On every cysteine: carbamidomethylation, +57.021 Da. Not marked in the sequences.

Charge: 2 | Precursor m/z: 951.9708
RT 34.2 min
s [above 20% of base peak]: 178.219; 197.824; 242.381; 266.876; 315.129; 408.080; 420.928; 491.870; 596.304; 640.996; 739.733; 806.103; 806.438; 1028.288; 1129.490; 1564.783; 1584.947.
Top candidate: DAQIGM[+15.9949]QHSIPISTNFK
P(correct): 60%
Precursor neutral mass: 1901.927 Da
What each peak is: b(3) = 315.129 | y(5) = 596.304 | y(7) = 806.438

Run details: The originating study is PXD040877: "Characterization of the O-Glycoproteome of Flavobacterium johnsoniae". Organism: Flavobacterium johnsoniae UW101. Recorded for this sample: strain: UW101; extract: SDS-PAGE gel bands, trypsin digest. Digestion protease: trypsin. Spectra were acquired on Orbitrap Fusion Lumos.